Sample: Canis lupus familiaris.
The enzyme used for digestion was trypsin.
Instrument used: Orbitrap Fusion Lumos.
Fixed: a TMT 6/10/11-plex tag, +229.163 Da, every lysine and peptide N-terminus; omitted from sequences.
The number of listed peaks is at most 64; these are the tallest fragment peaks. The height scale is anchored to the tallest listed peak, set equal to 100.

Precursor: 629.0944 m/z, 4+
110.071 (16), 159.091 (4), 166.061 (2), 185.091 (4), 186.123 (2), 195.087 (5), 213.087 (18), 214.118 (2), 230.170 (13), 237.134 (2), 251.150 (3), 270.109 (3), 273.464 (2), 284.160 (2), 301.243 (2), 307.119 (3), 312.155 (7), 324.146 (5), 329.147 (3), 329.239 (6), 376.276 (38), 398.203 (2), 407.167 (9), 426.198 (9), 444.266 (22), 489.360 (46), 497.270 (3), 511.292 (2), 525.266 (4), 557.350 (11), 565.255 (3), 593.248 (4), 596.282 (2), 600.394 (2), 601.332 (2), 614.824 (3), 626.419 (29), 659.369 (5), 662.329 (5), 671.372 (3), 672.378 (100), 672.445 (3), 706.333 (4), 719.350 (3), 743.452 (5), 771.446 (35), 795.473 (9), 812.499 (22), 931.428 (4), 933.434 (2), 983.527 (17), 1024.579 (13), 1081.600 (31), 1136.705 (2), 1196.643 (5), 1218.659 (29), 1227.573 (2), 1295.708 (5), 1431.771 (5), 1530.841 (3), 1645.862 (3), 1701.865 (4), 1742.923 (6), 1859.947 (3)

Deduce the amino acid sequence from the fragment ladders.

Precursor at m/z 629.0944 and 4+, hence neutral mass 2512.348 Da.

y ions in order from the C-terminus, measured from water plus a proton (19.018):
y1 376.276: +357.258 = K(+229.16)
y2 489.360: +113.084 = L/I
y3 626.419: +137.059 = H
y4 812.499: +186.080 = W
y6 1024.579: +212.080 = a gap that fits D + P (order open)
y7 1081.600: +57.021 = G
y8 1218.659: +137.059 = H
y10 1431.771: +213.112 = a gap that fits G + R, or N + V (order open)
y11 1530.841: +99.070 = V
y12 1645.862: +115.021 = D
y13 1742.923: +97.061 = P
Remainder from the last y ion to MH+: 770.43 = unidentified residues

b ions, from the N-terminus, starting at a proton (1.007):
b1 329.239: +328.232 = V with the terminal +229.16
b2 444.266: +115.027 = D
b3 557.350: +113.084 = L/I
b4 672.378: +115.028 = D
b5 771.446: +99.068 = V
b7 983.527: +212.081 = a gap that fits D + P (order open)
b9 1196.643: +213.116 = a gap that fits G + R, or N + V (order open)
b10 1295.708: +99.065 = V
b 1701.865: +406.157 = unidentified residues

Given the precursor mass, the b ion at 1196.643 and the y ion at 1431.771 break bonds that are 114.05 apart: N

Partial sequence: VDLDVPDVNVHG<gap 212.080>WHLK. L = Leu or Ile.

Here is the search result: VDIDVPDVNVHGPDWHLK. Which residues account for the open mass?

212.080 = PD (calculated 212.080)
The peptide's calculated mass is 2512.348 Da.

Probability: 0.99
Interpreted peaks:
672.378,b4+
489.360,y2+
376.276,y1+
771.446,b5+
1081.600,y7+
1218.659,y8+
626.419,y3+
812.499,y4+
444.266,b2+
213.087,internal PD
983.527,b7+
110.071,immonium H
1024.579,y6+
230.170,cleaved tag
557.350,b3+
426.198,internal PDVN
407.167,internal HGPD
795.473,y4-NH3+
312.155,internal DVP
1742.923,y13+
329.239,b1+
324.146,internal WH
1295.708,b10+
662.329,internal PDVNVH
195.087,internal HG
659.369,y9++
743.452,a5+
1431.771,y10+
1196.643,b9+
525.266,internal PDVNV
1701.865,b14+
159.091,immonium W
185.091,internal PD-CO
270.109,internal GPD
251.150,internal HL
1645.862,y12+
1530.841,y11+
329.147,internal DVN
237.134,internal VH
214.118,internal VN
301.243,a1+
186.123,internal VN-CO